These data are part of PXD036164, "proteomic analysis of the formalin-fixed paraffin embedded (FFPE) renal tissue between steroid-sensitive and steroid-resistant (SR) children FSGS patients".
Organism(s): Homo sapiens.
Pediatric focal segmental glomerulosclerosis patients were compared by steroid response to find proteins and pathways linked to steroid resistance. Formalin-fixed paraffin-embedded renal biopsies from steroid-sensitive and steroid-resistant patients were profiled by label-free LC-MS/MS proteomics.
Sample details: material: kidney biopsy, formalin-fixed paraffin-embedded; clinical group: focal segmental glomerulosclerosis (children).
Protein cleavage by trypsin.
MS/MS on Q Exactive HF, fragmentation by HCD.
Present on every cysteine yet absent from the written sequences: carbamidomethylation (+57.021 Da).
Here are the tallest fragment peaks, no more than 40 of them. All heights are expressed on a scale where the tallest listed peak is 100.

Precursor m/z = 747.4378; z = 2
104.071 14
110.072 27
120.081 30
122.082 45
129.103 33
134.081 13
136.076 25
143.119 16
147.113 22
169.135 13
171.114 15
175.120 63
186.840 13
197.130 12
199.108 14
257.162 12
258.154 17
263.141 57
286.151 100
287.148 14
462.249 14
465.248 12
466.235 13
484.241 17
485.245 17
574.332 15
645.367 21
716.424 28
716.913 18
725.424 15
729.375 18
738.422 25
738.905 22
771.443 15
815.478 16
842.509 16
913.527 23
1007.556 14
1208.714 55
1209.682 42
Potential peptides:
1) [Formyl]-TRPVVAAGAVGLAQR, 0.30
Marked peaks:
mz,ion
175.12,y1
771.44,y8
913.53,y10
1208.71,y13
286.15,b2
1007.56,b11
465.25,b4-NH3
258.15,a2
738.42,precursor-H2O²⁺
738.91,precursor-NH3²⁺